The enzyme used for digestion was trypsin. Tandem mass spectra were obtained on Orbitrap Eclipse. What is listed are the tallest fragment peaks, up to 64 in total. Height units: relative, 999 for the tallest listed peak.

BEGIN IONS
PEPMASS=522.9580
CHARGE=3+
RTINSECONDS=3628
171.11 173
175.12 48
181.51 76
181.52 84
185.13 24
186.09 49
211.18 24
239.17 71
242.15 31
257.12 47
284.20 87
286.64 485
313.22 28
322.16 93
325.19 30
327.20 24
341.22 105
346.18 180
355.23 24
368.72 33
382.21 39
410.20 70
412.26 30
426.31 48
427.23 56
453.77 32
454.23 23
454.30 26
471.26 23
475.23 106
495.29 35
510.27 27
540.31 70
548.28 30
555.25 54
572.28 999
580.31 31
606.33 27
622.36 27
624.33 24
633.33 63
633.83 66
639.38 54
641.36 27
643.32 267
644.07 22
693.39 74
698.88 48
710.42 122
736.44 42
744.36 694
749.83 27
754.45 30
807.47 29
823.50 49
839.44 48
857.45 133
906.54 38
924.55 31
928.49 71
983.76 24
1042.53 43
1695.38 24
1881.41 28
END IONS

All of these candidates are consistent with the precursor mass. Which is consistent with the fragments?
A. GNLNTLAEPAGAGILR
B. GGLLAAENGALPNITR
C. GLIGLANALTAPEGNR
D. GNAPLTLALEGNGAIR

Candidate C: GLIGLANALTAPEGNR. Counting the matched b and y ions gives 2 for A, 3 for B, 20 for C and 1 for D.

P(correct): 0.99
Peak identities: {"175.12": "y1", "346.18": "y3", "475.23": "y4", "572.28": "y5", "286.64": "y5^2+", "643.32": "y6", "322.16": "y6^2+", "744.36": "y7", "857.45": "y8", "928.49": "y9", "1042.53": "y10", "698.88": "y14^2+", "171.11": "b2", "284.20": "b3", "341.22": "b4", "454.30": "b5", "639.38": "b7", "710.42": "b8", "823.50": "b9", "924.55": "b10", "555.25": "y5-17", "839.44": "y8-18", "548.28": "y11-18^2+", "633.33": "y13-18^2+", "622.36": "b7-17", "693.39": "b8-17", "906.54": "b10-18", "313.22": "a4", "426.31": "a5", "185.13": "LA internal", "186.09": "AN internal", "242.15": "GLA internal", "257.12": "ANA internal", "355.23": "IGLA internal", "633.83": "y13-18^2+ isotope"}